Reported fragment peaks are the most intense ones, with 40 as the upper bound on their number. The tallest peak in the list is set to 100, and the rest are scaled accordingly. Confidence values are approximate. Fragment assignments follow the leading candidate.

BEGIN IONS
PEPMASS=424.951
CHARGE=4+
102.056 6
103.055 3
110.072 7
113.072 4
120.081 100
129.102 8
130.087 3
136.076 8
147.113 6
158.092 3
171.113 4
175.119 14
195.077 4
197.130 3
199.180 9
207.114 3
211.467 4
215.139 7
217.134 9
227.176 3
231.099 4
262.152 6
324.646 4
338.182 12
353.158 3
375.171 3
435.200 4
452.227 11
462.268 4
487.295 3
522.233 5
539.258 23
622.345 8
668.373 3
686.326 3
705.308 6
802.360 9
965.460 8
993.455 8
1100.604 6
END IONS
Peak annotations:
102.06  a1
110.07  imm(H)
120.08  imm(F)
136.08  imm(Y)
158.09  y1-NH3
175.12  y1
231.10  a2
324.65  b6-H2O++
338.18  y2
375.17  b7-H2O++
435.20  y3-NH3
452.23  y3
522.23  y4-NH3
539.26  y4
686.33  y5
993.46  b9-H2O
Match: EEGGRHTPFFSNYR
Est. probability: 90%
Explained intensity: 63%
Bonds covered: 5 of 13
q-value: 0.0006
From protein: Elongation factor Tu (tuf, P33166)
Residues: 317-330
Protein's organism: Bacillus subtilis
Observed mass: 1695.775 Da

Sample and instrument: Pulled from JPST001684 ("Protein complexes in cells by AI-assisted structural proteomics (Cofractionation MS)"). Species sampled: Bacillus subtilis subsp. subtilis str. 168. Recorded for this sample: strain: 168. The peptides result from digestion with trypsin. Instrument for these spectra: Q Exactive.